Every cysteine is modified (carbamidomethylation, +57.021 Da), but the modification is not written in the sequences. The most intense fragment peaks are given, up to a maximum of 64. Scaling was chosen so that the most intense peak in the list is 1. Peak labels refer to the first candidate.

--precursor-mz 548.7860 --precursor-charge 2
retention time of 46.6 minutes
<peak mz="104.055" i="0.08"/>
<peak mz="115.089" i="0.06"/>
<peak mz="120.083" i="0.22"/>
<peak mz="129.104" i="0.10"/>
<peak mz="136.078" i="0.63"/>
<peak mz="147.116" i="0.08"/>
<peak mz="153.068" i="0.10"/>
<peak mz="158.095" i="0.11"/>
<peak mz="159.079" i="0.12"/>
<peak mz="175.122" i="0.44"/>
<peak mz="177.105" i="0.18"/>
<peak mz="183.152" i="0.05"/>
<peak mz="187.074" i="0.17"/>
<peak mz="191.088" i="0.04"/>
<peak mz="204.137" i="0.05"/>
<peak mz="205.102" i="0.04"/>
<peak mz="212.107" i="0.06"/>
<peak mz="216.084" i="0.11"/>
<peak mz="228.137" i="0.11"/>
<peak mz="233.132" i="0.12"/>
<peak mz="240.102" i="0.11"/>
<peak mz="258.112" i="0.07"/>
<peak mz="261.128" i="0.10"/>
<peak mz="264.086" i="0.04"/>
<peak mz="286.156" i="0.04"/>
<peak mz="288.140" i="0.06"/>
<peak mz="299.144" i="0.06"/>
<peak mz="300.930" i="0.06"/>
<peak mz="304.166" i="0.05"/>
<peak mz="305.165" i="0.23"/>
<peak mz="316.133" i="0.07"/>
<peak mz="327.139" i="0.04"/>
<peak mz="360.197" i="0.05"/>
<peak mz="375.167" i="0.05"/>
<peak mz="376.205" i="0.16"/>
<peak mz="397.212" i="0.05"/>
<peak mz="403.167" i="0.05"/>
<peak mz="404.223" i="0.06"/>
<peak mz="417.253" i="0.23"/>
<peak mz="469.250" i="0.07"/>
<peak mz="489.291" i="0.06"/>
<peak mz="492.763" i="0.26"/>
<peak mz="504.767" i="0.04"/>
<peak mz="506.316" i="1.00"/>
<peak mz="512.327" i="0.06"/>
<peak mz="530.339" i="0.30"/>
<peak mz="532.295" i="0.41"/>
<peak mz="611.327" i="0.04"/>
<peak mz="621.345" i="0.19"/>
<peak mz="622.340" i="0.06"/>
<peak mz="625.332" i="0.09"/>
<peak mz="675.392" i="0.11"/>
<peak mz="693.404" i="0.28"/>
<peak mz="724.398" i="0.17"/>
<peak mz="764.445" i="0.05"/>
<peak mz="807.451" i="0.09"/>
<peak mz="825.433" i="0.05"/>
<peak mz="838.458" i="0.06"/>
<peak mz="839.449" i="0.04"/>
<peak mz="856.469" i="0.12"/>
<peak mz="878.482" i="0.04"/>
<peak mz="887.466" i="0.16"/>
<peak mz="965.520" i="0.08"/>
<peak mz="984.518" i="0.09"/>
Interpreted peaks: y1 at 175.122 | y6 at 764.445 | y7 at 878.482 | y8 at 965.520 | y1-NH3 at 158.095 | y2-NH3 at 305.165 | a2 at 191.088 | imm. M at 104.055 | imm. F at 120.083
Candidate peptides:
  MSNSELIFR [98%]
Mods: none
Formula: C47H77N13O15S
Theoretical neutral mass: 1095.5383 Da
Error: +17.5 ppm
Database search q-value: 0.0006
Precursor neutral mass: 1095.557 Da

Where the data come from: Recorded for this sample: material: bacterial cells; medium: meat simulation medium; time: exponential growth phase. Digest: trypsin. Tandem mass spectra were obtained on Q Exactive HF-X by means of HCD fragmentation.